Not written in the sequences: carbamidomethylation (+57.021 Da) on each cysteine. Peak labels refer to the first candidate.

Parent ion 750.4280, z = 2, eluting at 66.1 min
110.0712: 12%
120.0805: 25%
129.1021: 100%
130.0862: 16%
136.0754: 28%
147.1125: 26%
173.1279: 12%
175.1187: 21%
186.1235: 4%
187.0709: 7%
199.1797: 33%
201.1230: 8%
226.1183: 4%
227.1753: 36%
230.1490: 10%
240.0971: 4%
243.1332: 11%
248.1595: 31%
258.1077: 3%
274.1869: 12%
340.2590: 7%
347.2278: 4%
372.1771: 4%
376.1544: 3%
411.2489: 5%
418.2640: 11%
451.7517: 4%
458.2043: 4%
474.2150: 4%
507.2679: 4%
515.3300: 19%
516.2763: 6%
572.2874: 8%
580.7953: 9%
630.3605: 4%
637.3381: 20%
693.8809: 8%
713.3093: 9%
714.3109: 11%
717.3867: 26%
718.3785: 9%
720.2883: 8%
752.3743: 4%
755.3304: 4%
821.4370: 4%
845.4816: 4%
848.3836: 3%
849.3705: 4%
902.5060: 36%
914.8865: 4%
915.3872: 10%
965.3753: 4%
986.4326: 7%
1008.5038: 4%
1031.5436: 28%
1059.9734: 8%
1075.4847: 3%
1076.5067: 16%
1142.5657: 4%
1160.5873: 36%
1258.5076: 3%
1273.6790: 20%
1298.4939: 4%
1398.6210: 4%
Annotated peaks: y1 +R at 175.1187, y4 +VQL at 515.3300, y5 +D at 630.3605, y6 +S at 717.3867, y7 +K at 845.4816, y8 +G at 902.5060, y8^2 at 451.7517, y9 +E at 1031.5436, y9^2 at 516.2763, y10 +E at 1160.5873, y10^2 at 580.7953, y11 +I at 1273.6790, y11^2 at 637.3381, y12^2 +L at 693.8809, b2 +IL at 227.1753, b3 +I at 340.2590, y9-18^2 at 507.2679, y10-18 at 1142.5657, y10-17^2 at 572.2874, a2 at 199.1797, int GK at 186.1235, int EG at 187.0709, int IE at 243.1332, int IEE at 372.1771
Shortlist: {"ILIEEGKSDVQLR": "99%"}
Precursor error: +4.0 ppm
From protein: Tyrosine-protein kinase (MEDL_33997, A0A8S3SQZ9)
Location: 246-258
Species: Mytilus edulis
Order taken from the database: V10-L12

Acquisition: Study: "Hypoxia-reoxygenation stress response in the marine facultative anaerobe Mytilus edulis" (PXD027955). Organism of origin: Mytilus edulis. Sample details: material: digestive gland mitochondria; extract: phosphoprotein enrichment; treatment: hypoxia-reoxygenation (10 min anoxia, 15 min reoxygenation). Proteins were proteolysed with trypsin. Measurements were performed with Q Exactive as the instrument.